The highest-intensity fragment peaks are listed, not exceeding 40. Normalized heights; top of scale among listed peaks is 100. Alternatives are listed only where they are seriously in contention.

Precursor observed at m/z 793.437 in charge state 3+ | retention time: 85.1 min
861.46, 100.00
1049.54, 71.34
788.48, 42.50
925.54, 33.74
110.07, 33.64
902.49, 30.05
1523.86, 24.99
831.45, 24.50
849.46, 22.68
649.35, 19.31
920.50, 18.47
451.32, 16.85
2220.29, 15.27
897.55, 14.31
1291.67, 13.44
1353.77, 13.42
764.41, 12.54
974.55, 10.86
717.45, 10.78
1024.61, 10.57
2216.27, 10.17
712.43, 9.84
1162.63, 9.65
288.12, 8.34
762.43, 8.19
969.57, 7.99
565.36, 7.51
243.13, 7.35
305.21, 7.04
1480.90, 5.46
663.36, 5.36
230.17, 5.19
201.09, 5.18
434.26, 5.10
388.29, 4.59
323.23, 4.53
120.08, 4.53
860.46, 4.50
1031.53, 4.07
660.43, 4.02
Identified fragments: 201.09 = int. AE; 243.13 = int. EI; 288.12 = int. SAE; 305.21 = whole tag; 434.26 = b(1); 451.32 = y(1); 649.35 = b(3); 663.36 = y(3); 762.43 = b(4); 764.41 = y(4); 831.45 = b(5)-H2O; 849.46 = b(5); 861.46 = y(5); 902.49 = b(6)-H2O; 920.50 = b(6); 974.55 = y(6); 1031.53 = b(7)-H2O; 1049.54 = b(7); 1162.63 = b(8); 1291.67 = b(9)
Matches:
1) [+304.2071]-ESQISAEIELLPTN[-17.0265]DK[+304.2071] 70%
2) anything else 30%
Measured neutral mass: 2377.289 Da

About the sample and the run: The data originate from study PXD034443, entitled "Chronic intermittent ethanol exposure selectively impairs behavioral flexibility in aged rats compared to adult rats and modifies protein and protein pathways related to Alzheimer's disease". The biological material was derived from Rattus norvegicus. Recorded for this sample: material: hippocampus; time: aged (70 weeks old at start); tmt mix: ethanol gavage and water gavage rats; fraction: 19. Peptides were produced with trypsin as the protease. Acquired on Q Exactive HF.